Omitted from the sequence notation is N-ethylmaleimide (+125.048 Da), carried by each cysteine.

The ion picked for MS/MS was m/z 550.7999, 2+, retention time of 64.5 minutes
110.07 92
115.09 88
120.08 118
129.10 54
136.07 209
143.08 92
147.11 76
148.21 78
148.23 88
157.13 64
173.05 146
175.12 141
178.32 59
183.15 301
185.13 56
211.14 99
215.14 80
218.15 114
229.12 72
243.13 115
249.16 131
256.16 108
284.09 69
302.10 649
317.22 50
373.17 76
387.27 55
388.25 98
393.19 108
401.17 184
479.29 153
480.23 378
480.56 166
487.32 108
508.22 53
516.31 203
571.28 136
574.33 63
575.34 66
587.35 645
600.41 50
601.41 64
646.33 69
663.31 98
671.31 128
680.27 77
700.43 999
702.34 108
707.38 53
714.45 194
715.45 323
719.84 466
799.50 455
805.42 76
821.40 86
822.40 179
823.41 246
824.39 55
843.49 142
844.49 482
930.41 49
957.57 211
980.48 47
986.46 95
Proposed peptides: {"DGEVLAEVIR": "high, 99%"}
Monoisotopic mass: 1099.5873 Da
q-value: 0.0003
Residues whose order the peaks leave open: D1-G2, V8-I9
Annotated peaks: 173.05 (b2), 175.12 (y1), 284.09 (b3-18), 302.10 (b3), 373.17 (a4), 387.27 (y3), 401.17 (b4), 516.31 (y4), 587.35 (y5), 700.43 (y6), 799.50 (y7)

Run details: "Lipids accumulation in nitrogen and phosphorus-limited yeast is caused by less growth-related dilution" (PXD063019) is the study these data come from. Organisms in this study: Yarrowia lipolytica and Rhodotorula toruloides. Recorded for this sample: strain: IFO0880; material: cells; method: label-free data-dependent acquisition, Orbitrap Fusion Lumos. The peptides come from proteins digested with trypsin. Precursor fragmentation: HCD.